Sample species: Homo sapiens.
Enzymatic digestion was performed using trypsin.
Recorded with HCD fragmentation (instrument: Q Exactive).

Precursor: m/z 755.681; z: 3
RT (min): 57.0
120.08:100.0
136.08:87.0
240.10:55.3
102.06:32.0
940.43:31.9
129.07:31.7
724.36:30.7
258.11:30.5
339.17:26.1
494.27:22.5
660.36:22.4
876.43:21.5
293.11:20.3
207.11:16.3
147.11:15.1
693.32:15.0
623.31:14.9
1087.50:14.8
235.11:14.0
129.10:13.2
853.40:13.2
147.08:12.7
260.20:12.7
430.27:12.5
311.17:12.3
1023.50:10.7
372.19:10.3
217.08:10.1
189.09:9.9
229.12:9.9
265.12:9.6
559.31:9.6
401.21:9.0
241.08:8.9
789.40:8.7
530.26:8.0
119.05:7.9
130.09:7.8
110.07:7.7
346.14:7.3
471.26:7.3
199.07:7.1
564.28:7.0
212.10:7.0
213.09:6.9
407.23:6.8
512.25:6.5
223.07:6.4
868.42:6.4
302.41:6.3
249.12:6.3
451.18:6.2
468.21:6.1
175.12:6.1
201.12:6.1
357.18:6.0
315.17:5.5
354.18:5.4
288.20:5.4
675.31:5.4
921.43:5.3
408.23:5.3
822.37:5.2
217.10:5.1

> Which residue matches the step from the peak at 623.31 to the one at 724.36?
The gap is 101.05, which matches threonine (T), residue mass 101.05.

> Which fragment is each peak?
a1 = 102.06; imm. F = 120.08; y1-H2O = 129.10; y1-NH3 = 130.09; imm. Y = 136.08; y1 = 147.11; int(SE-CO) = 189.09; int(SE-H2O) = 199.07; int(VE-CO) = 201.12; int(AY-CO) = 207.11; int(SE) = 217.08; int(VE) = 229.12; int(AY) = 235.11; b2-H2O = 240.10; b2-NH3 = 241.08; b2 = 258.11; y2 = 260.20; int(YE-CO) = 265.12; int(YE) = 293.11; b3-H2O = 339.17; int(EK(+114.04)-H2O) = 354.18; b3 = 357.18; int(EK(+114.04)) = 372.19; int(K(+114.04)SA) = 401.21; y3 = 407.23; y4-CH4SO = 430.27; int(SAYE) = 451.18; b4-H2O = 468.21; int(VEK(+114.04)) = 471.26; y4 = 494.27; int(EK(+114.04)SA) = 530.26; y5-CH4SO = 559.31; int(K(+114.04)SAY) = 564.28; y5 = 623.31; y6-CH4SO = 660.36; y6 = 724.36; y7-CH4SO = 789.40; y7 = 853.40; b7-H2O = 868.42; y8-CH4SO = 876.43; y8 = 940.43; y9-CH4SO = 1023.50; y9 = 1087.50

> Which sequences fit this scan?
EQVEK(+114.04)SAYEFSETESM(+15.99)LK
ID confidence: secure, 99%

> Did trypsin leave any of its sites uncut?
No missed cleavages.

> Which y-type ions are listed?
y1, y2, y3, y4, y5, y6, y7, y8 and y9.

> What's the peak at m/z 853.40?
The peak at m/z 853.40 is the ion y7, which here means the last 7 residues (ETESMLK), charge 1+.

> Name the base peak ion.
For m/z 120.08, the assignment is imm. F: the immonium ion of phenylalanine.